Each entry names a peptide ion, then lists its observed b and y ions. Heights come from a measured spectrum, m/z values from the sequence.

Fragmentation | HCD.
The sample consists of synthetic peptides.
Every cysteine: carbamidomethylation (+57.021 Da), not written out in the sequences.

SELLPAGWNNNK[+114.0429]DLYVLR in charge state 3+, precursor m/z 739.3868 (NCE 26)
175.119 2 y1+
217.082 18 b2+
288.203 2 y2+
330.166 34 b3+
387.271 2 y3+
443.250 6 b4+
550.335 2 y4+
663.419 2 y5+
681.860 1 y10++
774.900 1 y11++
778.446 2 y6+
803.410 4 y12++
838.929 4 y13++
887.455 100 y14++
943.997 11 y15++
1000.539 4 y16++
1248.670 1 y9+
1362.712 2 y10+

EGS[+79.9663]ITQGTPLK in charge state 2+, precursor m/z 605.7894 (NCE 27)
147.113 30 y1+
260.197 5 y2+
354.070 5 b3+
357.250 56 y3+
458.297 9 y4+
515.319 54 y5+
643.377 37 y6+
744.425 100 y7+
857.509 8 y8+
1064.466 4 b10+

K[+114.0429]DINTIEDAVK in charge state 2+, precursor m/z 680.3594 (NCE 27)
147.113 40 y1+
246.181 14 y2+
317.218 31 y3+
358.172 57 b2+
432.245 22 y4+
471.256 46 b3+
522.254 9 b8++
557.772 5 b9++
559.290 4 y10++
561.288 40 y5+
585.299 14 b4+
674.372 33 y6+
686.347 14 b5+
775.420 52 y7+
799.431 14 b6+
889.463 100 y8+
928.473 9 b7+
1002.547 96 y9+
1043.500 14 b8+
1114.537 20 b9+
1117.573 56 y10+
1213.606 16 b10+

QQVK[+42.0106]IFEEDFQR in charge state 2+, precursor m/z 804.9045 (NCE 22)
175.119 6 y1+
257.124 17 b2+
303.178 4 y2+
356.193 24 b3+
450.246 10 y3+
526.298 9 b4+
565.273 13 y4+
627.312 14 y9++
639.382 14 b5+
676.846 14 y10++
694.315 19 y5+
740.875 2 y11++
786.451 5 b6+
823.358 32 y6+
915.493 3 b7+
970.427 100 y7+
1044.536 2 b8+
1083.510 50 y8+
1159.563 2 b9+
1253.616 25 y9+
1352.684 21 y10+

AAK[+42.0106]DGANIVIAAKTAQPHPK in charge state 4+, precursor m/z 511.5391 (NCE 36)
143.081 13 b2+
147.113 43 y1+
157.097 3 b3++
244.166 100 y2+
313.187 30 b3+
381.224 7 y3+
428.214 13 b4+
453.761 29 y8++
478.277 47 y4+
485.235 25 b5+
489.280 36 y9++
524.799 77 y10++
556.273 31 b6+
581.341 91 y11++
606.336 5 y5+
630.875 34 y12++
670.315 69 b7+
677.373 39 y6+
778.421 98 y7+
783.400 33 b8+
906.516 30 y8+
977.553 26 y9+
1048.590 25 y10+

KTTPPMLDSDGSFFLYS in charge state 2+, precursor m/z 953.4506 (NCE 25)
230.150 3 b2+
269.113 69 y2+
331.198 31 b3+
382.197 14 y3+
529.266 10 y4+
656.344 7 b6+
689.321 28 b13++
762.856 100 b14++
763.366 38 y6+
769.428 14 b7+
819.398 97 b15++
884.455 10 b8+
900.929 52 b16++
971.487 3 b9+
1143.535 7 b11+
1230.567 7 b12+
1377.635 17 b13+
1524.704 10 b14+

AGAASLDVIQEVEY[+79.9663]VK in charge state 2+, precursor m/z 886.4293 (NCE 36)
129.066 25 b2+
136.074 2 imm. Y
147.113 22 y1+
200.103 100 b3+
246.181 16 y2+
271.140 22 b4+
358.172 17 b5+
471.256 7 b6+
489.211 74 y3+
586.283 21 b7+
618.253 60 y4+
685.352 9 b8+
717.322 56 y5+
798.436 3 b9+
846.365 20 y6+
974.423 3 y7+
1087.507 53 y8+
1186.576 21 y9+
1301.602 30 y10+
1414.687 9 y11+
1501.719 6 y12+

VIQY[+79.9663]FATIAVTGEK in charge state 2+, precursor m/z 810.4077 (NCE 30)
147.113 24 y1+
213.160 26 b2+
333.177 29 y3+
341.218 35 b3+
434.225 53 y4+
533.293 37 y5+
584.248 23 b4+
604.330 100 y6+
704.331 51 y12++
717.414 47 y7+
731.316 9 b5+
760.873 9 y13++
818.462 64 y8+
889.499 85 y9+
1036.567 81 y10+
1279.597 78 y11+

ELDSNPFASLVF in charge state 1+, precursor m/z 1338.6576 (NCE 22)
559.236 7 b5+
656.289 2 b6+
780.429 46 y7+
803.357 10 b7+
874.394 35 b8+
894.472 2 y8+
961.426 25 b9+
981.504 4 y9+
1074.510 45 b10+
1173.579 100 b11+